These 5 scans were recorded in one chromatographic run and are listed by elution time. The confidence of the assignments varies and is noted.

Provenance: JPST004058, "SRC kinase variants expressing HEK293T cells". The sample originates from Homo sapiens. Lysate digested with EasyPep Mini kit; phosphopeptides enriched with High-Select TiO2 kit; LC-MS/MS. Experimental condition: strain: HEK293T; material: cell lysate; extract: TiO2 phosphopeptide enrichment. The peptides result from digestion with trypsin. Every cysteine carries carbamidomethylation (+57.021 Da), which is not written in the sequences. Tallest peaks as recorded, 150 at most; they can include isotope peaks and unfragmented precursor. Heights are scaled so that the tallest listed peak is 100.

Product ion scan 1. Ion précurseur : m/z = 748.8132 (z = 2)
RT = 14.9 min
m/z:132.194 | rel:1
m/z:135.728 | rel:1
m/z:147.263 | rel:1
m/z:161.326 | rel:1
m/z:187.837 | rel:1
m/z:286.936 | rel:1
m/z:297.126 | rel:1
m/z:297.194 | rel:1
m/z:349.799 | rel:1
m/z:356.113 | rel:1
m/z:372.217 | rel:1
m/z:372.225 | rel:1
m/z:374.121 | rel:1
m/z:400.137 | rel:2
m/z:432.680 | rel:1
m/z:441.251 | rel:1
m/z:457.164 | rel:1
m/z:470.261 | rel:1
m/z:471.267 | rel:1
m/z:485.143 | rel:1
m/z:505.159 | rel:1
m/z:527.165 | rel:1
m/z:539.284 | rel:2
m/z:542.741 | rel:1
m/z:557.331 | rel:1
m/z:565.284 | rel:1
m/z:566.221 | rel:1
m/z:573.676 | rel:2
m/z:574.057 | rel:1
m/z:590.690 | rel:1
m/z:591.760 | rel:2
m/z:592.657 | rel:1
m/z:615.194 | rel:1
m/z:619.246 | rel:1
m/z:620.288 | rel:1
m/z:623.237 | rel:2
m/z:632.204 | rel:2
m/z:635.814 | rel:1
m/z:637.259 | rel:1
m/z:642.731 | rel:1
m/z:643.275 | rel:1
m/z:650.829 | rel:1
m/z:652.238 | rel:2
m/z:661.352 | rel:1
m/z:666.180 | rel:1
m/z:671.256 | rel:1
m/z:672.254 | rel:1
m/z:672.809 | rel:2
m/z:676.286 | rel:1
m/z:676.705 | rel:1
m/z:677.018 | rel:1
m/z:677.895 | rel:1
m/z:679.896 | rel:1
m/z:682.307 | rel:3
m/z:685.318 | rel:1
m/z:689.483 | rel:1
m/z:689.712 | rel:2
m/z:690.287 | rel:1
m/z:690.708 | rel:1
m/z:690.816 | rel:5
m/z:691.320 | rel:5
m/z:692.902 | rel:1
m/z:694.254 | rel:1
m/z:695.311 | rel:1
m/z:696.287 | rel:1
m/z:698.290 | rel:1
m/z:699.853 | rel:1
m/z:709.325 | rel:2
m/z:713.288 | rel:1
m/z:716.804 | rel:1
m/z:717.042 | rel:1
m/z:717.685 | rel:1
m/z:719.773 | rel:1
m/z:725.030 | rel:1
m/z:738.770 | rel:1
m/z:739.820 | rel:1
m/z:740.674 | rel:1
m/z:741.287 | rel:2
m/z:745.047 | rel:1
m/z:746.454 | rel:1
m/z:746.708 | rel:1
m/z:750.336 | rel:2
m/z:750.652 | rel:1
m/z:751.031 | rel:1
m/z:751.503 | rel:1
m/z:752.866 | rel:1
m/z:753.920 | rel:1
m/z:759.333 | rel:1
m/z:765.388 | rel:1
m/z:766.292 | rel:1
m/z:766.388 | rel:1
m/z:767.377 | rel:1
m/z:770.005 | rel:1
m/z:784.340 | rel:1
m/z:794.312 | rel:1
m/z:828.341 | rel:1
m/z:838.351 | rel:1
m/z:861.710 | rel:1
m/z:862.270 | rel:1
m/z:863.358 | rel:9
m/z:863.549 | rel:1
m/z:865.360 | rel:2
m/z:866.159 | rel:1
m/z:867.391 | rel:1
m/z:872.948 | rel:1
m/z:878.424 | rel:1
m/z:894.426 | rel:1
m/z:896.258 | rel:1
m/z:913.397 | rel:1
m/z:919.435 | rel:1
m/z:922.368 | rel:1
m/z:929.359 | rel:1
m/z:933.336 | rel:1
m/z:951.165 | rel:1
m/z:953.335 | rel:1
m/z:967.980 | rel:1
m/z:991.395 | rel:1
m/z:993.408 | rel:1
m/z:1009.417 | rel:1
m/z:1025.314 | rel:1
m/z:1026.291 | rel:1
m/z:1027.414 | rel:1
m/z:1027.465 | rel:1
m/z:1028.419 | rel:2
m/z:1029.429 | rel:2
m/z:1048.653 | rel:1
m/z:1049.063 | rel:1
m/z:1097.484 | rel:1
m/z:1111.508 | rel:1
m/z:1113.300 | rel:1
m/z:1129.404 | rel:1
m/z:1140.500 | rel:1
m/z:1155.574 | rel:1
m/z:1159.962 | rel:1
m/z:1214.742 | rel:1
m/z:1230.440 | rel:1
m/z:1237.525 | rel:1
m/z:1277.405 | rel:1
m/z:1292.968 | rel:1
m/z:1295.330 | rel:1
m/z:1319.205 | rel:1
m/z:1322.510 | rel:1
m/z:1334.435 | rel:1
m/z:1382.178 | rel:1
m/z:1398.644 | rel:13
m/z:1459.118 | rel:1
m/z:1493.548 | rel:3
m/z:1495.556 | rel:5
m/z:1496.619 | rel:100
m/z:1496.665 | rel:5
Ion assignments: y3 at 372.217; y6 at 713.288; y8 at 913.397; y10 at 1097.484; b2 at 400.137; b5 at 671.256; b6 at 784.340; y4-H3PO4 at 441.251; y11-H2O at 1322.510; b4-H2O at 566.221; b9-H3PO4 at 1027.414; parent-H2O^2 at 739.820; parent at 1496.619; b5 iso1 at 672.254
Peptide call: RY[Phospho]PSSISSS[Phospho]PQK (0.15); RY[Phospho]PSS[Phospho]ISSSPQK (0.10); RY[Phospho]PS[Phospho]SISSSPQK (0.10); RY[Phospho]PSSIS[Phospho]SSPQK (0.05); another sequence or form (0.60)

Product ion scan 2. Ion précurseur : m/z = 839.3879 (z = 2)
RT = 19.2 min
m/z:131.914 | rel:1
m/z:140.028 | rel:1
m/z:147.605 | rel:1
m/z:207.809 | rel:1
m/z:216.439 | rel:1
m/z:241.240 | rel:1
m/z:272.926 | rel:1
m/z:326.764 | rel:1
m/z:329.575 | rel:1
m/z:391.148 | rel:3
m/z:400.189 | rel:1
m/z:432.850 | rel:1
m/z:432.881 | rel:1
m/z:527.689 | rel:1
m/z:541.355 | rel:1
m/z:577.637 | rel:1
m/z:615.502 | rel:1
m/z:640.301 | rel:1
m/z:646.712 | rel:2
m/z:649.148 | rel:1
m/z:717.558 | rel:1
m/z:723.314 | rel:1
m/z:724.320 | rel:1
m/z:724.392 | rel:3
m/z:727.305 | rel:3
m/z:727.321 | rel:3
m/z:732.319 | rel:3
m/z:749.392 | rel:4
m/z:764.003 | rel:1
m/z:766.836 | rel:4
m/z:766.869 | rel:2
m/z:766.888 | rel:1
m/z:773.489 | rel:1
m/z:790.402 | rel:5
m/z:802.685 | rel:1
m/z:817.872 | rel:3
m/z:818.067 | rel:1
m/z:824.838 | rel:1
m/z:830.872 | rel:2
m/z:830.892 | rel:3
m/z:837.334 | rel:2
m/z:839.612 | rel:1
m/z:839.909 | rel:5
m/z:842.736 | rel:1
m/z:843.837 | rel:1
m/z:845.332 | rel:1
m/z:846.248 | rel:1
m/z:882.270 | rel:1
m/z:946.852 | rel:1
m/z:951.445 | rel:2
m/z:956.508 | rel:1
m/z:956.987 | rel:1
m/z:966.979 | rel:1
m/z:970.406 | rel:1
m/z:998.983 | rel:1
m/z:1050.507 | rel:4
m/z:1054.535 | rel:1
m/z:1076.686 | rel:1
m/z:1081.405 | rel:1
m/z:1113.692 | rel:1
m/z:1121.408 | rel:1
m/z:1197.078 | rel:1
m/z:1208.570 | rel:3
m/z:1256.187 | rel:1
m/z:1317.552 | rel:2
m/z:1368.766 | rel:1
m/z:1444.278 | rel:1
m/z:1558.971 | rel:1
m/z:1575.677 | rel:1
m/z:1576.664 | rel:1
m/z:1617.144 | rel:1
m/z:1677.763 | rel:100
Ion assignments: y5 at 727.321; y11^2 at 732.319; b6 at 724.320; b8 at 951.445; b9 at 1050.507; y10-NH3 at 1317.552; y11-H2O^2 at 723.314; parent-H3PO4^2 at 790.402; parent-NH3^2 at 830.872
Peptide call: TLEQHDNIVTHY[Phospho]K (0.70); TLEQHDNIVT[Phospho]HYK (0.20)
Organism: Homo sapiens

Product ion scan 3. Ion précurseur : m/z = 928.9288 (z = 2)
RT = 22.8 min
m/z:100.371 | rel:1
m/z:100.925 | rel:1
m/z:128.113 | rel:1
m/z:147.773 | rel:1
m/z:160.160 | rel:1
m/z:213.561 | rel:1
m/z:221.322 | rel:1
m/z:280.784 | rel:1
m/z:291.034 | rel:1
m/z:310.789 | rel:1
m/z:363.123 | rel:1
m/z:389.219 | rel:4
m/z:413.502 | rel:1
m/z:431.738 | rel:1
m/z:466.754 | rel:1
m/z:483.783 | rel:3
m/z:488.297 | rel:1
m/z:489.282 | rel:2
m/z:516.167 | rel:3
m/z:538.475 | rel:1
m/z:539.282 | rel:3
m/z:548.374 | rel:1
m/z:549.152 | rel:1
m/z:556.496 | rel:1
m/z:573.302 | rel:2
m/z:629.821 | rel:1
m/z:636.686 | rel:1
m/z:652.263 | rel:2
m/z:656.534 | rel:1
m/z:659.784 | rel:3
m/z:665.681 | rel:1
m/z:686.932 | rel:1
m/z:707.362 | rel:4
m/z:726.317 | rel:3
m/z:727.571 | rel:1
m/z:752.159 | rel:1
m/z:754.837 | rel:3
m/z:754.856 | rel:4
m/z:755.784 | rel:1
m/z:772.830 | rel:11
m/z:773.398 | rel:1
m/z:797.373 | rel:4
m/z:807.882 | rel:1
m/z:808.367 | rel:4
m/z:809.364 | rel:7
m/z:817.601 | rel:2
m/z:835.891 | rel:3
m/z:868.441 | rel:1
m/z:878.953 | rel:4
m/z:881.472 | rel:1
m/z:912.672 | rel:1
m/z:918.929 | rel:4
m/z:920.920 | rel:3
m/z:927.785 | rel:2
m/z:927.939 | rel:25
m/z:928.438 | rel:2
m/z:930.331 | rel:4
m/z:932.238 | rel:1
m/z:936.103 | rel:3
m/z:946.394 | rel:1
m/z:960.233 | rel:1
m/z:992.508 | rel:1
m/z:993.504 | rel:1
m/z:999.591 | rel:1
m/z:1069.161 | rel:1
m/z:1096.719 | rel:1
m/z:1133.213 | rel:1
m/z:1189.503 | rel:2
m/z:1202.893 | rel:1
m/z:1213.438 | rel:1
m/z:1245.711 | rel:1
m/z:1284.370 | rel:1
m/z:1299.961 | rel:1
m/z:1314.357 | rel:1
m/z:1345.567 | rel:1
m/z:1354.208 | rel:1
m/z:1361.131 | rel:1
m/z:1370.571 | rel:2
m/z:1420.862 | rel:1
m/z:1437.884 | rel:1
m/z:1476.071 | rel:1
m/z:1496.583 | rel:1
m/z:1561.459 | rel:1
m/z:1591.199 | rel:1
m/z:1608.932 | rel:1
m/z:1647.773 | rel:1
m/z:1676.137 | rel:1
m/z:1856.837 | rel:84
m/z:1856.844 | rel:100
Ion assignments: y4 at 489.282; y10 at 1189.503; y11^2 at 659.784; y13^2 at 772.830; y14^2 at 808.367; b6 at 539.282; b8 at 797.373; parent at 1856.844
Peptide call: LGAAPEEESAY[Phospho]VAGEKR (0.50); LGAAPEEES[Phospho]AYVAGEKR (0.40)
Organism: Homo sapiens

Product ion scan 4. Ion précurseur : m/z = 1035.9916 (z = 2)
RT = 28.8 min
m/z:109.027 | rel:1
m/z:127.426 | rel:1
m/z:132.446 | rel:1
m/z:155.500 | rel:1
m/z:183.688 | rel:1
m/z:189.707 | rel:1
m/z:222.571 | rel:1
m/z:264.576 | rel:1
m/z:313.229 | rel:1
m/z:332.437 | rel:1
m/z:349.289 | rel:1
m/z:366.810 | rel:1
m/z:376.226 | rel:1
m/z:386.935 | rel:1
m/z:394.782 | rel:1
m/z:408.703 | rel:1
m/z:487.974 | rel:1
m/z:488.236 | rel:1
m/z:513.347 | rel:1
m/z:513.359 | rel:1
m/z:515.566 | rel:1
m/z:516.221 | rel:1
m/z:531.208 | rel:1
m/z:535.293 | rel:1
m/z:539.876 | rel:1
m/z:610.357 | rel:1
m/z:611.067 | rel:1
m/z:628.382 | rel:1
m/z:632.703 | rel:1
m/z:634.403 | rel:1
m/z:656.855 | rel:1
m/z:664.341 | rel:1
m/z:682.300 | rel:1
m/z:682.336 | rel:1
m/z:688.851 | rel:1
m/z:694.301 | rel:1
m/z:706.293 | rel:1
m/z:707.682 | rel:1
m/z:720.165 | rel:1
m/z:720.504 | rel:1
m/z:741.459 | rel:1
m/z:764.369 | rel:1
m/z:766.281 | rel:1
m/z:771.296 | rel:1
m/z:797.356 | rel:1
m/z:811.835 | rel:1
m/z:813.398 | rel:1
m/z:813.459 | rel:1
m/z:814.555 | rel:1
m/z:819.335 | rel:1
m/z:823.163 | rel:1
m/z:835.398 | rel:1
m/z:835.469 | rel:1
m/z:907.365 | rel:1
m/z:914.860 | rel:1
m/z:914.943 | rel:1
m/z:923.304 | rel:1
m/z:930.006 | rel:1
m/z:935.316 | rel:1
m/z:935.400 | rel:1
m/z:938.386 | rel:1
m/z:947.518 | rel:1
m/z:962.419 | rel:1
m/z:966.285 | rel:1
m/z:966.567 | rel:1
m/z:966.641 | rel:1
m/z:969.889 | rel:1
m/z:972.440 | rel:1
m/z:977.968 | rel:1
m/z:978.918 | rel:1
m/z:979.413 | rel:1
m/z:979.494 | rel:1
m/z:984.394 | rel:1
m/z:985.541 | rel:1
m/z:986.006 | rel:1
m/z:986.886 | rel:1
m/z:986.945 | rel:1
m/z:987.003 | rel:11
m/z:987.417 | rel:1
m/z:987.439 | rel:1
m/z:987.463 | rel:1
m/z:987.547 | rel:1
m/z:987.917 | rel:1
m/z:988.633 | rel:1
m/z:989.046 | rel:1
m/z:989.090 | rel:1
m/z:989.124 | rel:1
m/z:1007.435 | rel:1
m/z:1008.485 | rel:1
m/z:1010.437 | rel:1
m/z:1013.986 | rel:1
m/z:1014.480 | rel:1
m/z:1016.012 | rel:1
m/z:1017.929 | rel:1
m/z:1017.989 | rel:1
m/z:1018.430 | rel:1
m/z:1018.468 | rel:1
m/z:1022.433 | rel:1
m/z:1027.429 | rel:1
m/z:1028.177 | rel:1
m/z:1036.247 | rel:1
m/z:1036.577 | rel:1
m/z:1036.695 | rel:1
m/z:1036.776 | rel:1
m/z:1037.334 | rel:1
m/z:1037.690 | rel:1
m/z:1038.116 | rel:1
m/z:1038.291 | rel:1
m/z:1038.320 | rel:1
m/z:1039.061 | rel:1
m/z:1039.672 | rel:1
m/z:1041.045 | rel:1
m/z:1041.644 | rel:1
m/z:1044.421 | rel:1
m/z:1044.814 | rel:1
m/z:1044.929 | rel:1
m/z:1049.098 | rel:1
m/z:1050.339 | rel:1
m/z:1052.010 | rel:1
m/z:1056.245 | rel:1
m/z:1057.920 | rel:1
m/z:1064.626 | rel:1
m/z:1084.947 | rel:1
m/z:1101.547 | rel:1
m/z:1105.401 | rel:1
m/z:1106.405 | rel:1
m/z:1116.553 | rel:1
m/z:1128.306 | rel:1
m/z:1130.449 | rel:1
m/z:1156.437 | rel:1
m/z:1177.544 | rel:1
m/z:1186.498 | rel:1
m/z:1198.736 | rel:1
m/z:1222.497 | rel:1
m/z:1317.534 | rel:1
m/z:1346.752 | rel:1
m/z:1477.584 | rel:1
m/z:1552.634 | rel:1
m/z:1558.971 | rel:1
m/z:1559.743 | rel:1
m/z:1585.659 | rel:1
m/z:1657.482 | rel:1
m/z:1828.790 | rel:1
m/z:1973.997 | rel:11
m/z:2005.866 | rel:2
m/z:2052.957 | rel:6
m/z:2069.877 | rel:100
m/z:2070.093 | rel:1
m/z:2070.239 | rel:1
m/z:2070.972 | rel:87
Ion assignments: y4 at 513.347; y5 at 628.382; y6 at 741.459; y8 at 966.567; y11^2 at 688.851; b9 at 1105.401; y5-H2O at 610.357; y9-NH3 at 1116.553; b9-H3PO4 at 1007.435; b13-NH3^2 at 771.296; b14-H2O^2 at 819.335; parent-H3PO4^2 at 987.003; parent at 2070.972; b9 iso1 at 1106.405
Peptide call: TQLS[Phospho]QGRSS[Phospho]PQLDPLRK (0.25); TQLSQGRS[Phospho]S[Phospho]PQLDPLRK (0.20); TQLS[Phospho]QGRS[Phospho]SPQLDPLRK (0.05); T[Phospho]QLSQGRSS[Phospho]PQLDPLRK (0.05); another sequence or form (0.45)

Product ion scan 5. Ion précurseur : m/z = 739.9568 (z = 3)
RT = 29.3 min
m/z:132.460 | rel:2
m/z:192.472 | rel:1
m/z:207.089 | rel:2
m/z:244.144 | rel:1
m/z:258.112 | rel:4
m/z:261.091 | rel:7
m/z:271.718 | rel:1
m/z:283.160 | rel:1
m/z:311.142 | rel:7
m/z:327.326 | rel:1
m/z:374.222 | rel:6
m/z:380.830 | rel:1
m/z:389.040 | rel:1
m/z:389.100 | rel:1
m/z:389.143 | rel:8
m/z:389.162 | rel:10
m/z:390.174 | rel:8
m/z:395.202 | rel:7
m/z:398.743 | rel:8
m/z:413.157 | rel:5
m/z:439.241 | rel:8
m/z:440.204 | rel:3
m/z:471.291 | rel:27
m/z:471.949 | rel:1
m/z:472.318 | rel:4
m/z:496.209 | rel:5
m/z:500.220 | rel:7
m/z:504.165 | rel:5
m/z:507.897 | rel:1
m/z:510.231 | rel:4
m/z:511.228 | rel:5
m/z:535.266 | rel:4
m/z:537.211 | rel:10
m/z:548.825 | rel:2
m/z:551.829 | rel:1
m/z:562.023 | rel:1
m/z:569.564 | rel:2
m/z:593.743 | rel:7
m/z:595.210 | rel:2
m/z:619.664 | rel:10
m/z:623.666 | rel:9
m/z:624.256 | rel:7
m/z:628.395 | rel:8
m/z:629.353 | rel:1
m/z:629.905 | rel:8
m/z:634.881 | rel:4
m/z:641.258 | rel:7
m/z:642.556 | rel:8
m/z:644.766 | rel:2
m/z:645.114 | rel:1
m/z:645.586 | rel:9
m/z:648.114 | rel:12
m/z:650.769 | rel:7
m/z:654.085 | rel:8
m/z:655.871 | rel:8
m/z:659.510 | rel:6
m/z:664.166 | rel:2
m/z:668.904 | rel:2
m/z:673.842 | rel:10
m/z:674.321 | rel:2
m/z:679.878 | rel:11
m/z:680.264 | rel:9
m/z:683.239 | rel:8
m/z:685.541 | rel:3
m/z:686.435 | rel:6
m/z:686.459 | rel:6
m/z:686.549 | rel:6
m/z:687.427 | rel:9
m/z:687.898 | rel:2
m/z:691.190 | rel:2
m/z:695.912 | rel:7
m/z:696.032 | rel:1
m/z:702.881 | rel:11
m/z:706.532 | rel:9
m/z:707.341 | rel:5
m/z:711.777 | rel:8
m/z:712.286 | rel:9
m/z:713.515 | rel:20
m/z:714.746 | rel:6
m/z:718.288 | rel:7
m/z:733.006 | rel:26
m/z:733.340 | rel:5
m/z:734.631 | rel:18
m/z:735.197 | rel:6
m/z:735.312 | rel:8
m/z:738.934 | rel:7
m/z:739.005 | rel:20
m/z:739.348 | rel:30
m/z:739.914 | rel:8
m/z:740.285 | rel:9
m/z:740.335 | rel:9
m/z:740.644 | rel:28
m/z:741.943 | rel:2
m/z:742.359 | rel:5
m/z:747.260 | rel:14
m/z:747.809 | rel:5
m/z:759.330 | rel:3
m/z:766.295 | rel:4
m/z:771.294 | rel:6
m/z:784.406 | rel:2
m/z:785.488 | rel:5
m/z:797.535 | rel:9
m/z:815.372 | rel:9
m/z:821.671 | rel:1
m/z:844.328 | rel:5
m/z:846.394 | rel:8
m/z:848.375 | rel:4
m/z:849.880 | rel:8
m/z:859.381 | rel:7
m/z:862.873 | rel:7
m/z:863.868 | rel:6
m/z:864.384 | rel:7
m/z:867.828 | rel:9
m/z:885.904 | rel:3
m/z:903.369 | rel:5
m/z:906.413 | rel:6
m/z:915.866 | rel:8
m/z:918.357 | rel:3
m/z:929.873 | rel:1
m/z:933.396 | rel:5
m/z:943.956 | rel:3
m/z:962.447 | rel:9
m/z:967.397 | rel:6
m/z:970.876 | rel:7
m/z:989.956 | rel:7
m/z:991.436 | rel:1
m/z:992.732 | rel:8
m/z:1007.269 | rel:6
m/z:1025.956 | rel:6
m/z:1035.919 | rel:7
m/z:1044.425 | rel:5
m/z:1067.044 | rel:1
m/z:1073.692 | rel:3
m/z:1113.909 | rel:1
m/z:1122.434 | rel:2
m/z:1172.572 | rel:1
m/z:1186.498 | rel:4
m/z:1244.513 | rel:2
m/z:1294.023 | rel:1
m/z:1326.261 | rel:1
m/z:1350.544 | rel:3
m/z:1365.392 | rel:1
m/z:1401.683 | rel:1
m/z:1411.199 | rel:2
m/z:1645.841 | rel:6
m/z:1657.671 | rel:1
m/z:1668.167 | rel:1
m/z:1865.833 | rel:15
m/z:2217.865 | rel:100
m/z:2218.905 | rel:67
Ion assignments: y3 at 395.202; y12^2 at 711.777; b2 at 261.091; b3 at 389.143; b7 at 933.396; b11^2 at 747.260; y5-H2O at 535.266; y7-H2O at 707.341; y16-NH3^2 at 970.876; parent at 2217.865
Peptide call: MEQPFYHDDSY[Phospho]TATGYGR (0.85); another sequence or form (0.15)
PTMs: phosphorylation on Y11; Calculated monoisotopic mass: 2216.8511 Da; Cleavages seen: 6 of 17; Organism: Homo sapiens